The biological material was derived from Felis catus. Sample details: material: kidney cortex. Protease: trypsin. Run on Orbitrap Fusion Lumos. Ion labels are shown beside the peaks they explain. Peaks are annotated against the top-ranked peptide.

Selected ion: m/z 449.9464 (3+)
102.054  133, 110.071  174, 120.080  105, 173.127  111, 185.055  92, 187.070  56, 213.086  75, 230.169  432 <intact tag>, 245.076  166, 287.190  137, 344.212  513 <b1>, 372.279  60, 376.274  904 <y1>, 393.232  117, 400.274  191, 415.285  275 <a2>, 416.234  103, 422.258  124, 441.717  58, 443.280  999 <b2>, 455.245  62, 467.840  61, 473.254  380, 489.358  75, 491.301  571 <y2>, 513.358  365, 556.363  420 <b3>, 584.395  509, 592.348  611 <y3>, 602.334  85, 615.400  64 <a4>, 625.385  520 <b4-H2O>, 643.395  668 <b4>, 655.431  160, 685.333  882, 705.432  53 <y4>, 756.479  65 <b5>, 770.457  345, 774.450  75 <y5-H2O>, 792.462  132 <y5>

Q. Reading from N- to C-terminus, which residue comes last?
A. Lysine (K)

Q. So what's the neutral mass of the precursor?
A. Multiplying (m/z − 1.00728) by 3 gives a neutral mass of 1346.817 Da.

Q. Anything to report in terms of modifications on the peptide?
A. Yes, the peptide bears a TMT 6/10/11-plex tag on the N-terminus and a TMT 6/10/11-plex tag on K8.

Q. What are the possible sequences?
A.
  [+229.1629]-NVLSLTDK[+229.1629], probability 99%

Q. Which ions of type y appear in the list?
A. y1, y2, y3, y4 and y5.

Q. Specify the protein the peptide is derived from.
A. Integrin beta-1 (ITGB1, P53713), residues 221 to 228.